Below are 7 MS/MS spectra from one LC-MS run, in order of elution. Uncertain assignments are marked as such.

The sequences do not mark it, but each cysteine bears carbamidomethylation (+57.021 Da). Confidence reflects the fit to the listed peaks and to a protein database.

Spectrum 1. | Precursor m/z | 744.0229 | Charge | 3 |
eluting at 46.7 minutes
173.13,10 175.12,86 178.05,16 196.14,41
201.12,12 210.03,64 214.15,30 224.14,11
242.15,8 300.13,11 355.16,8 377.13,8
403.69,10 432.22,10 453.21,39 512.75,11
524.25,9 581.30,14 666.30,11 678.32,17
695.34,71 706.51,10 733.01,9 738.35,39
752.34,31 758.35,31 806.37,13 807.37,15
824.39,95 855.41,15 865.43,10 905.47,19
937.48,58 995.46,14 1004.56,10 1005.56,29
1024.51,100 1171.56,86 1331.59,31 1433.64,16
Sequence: QLKENNATCFSLENKYDR, probability 99%
Fragment ions: 173.13 = int. SL-CO; 175.12 = y1+; 201.12 = int. SL; 214.15 = a2+; 224.14 = b2-H2O+; 242.15 = b2+; 300.13 = int. NNA; 403.69 = y6-H2O++; 453.21 = y3+; 512.75 = y8++; 581.30 = y4+; 666.30 = y10++; 678.32 = y5-NH3+; 695.34 = y5+; 738.35 = p-NH3+++; 752.34 = y12++; 806.37 = y6-H2O+; 807.37 = y6-NH3+; 824.39 = y6+; 937.48 = y7+; 1024.51 = y8+; 1171.56 = y9+; 1331.59 = y10+

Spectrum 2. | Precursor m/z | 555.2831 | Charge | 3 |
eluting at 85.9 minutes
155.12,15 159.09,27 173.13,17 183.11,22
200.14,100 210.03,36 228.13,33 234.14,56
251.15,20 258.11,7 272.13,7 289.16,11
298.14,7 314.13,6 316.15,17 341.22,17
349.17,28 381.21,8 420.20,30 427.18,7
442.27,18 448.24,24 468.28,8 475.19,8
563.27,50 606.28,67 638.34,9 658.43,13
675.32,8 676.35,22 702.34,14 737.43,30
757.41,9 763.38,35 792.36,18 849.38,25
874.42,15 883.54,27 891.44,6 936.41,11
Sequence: NILTTTEQSLDVDSK, probability 99%
Fragment ions: 200.14 = a2+; 228.13 = b2+; 234.14 = y2+; 258.11 = int. EQ; 298.14 = int. SLD-H2O; 316.15 = int. SLD; 341.22 = b3+; 349.17 = y3+; 442.27 = b4+; 448.24 = y4+; 563.27 = y5+; 676.35 = y6+; 763.38 = y7+; 874.42 = y8-NH3+; 891.44 = y8+

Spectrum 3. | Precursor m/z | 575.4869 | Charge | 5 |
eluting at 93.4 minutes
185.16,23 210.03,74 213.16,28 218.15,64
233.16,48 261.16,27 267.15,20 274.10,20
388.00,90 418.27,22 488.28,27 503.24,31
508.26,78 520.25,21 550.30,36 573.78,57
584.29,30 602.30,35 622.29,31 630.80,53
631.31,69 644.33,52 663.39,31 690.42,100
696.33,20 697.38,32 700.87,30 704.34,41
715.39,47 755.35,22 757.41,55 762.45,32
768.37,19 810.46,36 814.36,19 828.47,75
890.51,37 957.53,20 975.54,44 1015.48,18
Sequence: EVHHVLIFFTDGAFNMGGRPDDTVAK, probability 99%
Fragment ions: 185.16 = int. VL-CO; 213.16 = int. VL; 218.15 = y2+; 267.15 = y5++; 274.10 = int. TDG; 418.27 = y4+; 488.28 = b8++; 503.24 = b4+; 508.26 = y10++; 573.78 = y11++; 584.29 = b5-H2O+; 622.29 = y12-NH3++; 630.80 = y12++; 631.31 = y12++ isotope; 697.38 = b6-H2O+; 704.34 = y13++; 715.39 = b6+; 768.37 = y15++; 810.46 = b7-H2O+; 828.47 = b7+; 957.53 = b8-H2O+; 975.54 = b8+

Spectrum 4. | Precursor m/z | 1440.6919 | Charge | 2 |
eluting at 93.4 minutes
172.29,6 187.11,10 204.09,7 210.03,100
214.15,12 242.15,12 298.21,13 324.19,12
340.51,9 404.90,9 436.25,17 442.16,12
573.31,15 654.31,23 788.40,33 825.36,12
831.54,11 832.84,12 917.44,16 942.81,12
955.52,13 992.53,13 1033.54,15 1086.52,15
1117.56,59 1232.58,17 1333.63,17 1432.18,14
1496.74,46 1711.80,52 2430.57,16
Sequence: QLVSNENGDLVSQYTDSLESQHAFAK, probability 90%
Fragment ions: 214.15 = a2+; 242.15 = b2+; 324.19 = b3-NH3+; 436.25 = y4+; 573.31 = y5+; 654.31 = b6-NH3+; 788.40 = y7+; 825.36 = b8-NH3+; 917.44 = y8+; 1117.56 = y10+; 1232.58 = y11+; 1333.63 = y12+; 1432.18 = p-NH3++; 1711.80 = y15+

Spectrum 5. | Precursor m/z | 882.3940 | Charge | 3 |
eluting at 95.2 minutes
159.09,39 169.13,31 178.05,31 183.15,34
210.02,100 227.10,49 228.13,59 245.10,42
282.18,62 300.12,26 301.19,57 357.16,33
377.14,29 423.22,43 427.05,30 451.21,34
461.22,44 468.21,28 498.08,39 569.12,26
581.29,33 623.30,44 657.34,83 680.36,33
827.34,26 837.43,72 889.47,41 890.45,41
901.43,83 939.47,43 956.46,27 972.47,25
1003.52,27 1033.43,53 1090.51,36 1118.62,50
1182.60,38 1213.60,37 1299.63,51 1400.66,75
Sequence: VQNDFSDEFYTSSWSYAKDEVK, probability 60%
Fragment ions: 159.09 = W immonium; 228.13 = b2+; 939.47 = y8+; 1299.63 = y11+; 1400.66 = y12+
Further peaks fit a co-eluting peptide: EAPEPVPDSPAIVSAPLAPM(ox)PVCPGK [z=3] - 301.19 = y3+; 461.22 = y4+; 623.30 = b6+; 657.34 = y6+; 901.43 = y8+; 972.47 = y9+; 1090.51 = b11+; 1182.60 = y11+

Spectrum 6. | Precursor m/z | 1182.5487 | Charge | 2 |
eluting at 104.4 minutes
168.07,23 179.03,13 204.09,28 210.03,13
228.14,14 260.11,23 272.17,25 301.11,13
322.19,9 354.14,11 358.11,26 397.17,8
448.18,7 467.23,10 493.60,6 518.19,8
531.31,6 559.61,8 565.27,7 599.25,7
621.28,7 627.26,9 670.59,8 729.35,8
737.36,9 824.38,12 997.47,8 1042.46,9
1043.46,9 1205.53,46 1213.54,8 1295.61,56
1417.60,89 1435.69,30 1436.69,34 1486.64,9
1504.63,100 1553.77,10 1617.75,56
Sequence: LNGEFSVISPDYSMSTNAEFR, probability 90%
Fragment ions: 228.14 = b2+; 301.11 = int. NGE; 322.19 = y2+; 397.17 = b4-NH3+; 448.18 = int. NGEF; 729.35 = b7-H2O+; 737.36 = y6+; 824.38 = y7+; 1042.46 = y9+; 1205.53 = y10+; 1417.60 = y12+; 1486.64 = y13-H2O+; 1504.63 = y13+; 1617.75 = y14+

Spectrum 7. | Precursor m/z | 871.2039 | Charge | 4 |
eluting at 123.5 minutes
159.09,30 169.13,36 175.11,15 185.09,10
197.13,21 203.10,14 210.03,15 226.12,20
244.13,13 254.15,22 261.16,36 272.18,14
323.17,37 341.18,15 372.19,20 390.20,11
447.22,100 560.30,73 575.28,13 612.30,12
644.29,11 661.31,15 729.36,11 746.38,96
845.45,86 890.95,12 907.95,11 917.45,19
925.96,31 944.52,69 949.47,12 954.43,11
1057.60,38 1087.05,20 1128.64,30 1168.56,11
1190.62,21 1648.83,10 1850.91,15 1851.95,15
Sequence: TTSSGNILQLSHPLNSEAPVGSYAIVVWIGENK, probability 90%
Fragment ions: 159.09 = W immonium; 169.13 = int. PV-CO; 175.11 = a2+; 185.09 = b2-H2O+; 197.13 = int. PV; 203.10 = b2+; 244.13 = y2-NH3+; 254.15 = int. PVG; 261.16 = y2+; 341.18 = int. PVGS; 372.19 = y3-H2O+; 390.20 = y3+; 447.22 = y4+; 560.30 = y5+; 575.28 = int. PVGSYA; 612.30 = int. PLNSEA; 644.29 = b7-NH3+; 729.36 = y6-NH3+; 746.38 = y6+; 845.45 = y7+; 917.45 = b18-NH3++; 925.96 = b18++; 944.52 = y8+; 1057.60 = y9+; 1087.05 = b22-H2O++; 1128.64 = y10+; 1190.62 = y22++; 1850.91 = b18+

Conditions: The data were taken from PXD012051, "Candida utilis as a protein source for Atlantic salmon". Derived from Salmo salar. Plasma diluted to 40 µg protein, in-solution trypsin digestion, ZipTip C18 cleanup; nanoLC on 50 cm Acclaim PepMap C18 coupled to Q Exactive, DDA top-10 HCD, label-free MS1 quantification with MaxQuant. The sample was digested using trypsin. Acquisition instrument: Q Exactive.